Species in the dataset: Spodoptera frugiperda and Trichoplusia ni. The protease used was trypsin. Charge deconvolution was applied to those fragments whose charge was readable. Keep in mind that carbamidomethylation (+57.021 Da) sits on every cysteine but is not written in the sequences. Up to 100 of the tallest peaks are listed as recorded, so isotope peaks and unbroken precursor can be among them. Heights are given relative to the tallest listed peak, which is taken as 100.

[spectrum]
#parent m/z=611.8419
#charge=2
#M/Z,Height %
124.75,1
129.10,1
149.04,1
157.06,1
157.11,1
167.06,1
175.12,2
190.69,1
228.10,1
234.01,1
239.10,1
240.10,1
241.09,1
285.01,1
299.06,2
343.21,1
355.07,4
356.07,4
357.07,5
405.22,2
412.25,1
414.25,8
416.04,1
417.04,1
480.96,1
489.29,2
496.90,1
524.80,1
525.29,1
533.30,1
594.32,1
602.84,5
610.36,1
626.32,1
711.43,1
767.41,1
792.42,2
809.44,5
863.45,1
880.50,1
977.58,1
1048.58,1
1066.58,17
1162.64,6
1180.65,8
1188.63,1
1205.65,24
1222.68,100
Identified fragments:
1222.68: p+
1066.58: y11+
414.25: y4+
602.84: p-H2O++
809.44: b8+
792.42: b8-NH3+
405.22: b8++
175.12: y1+
157.11: y1-H2O+
626.32: y6+
343.21: y3+
863.45: b9-NH3+
Likeliest peptide: RGAVGRPDAPAR
Estimated confidence: high, 90%
Chemical formula: C50H87N21O15
Monoisotopic mass: 1221.6691 Da
Mass error: +0.2 ppm
Matched intensity: 67%
Backbone bonds with an ion: 5 of 11
Observed mass: 1221.669 Da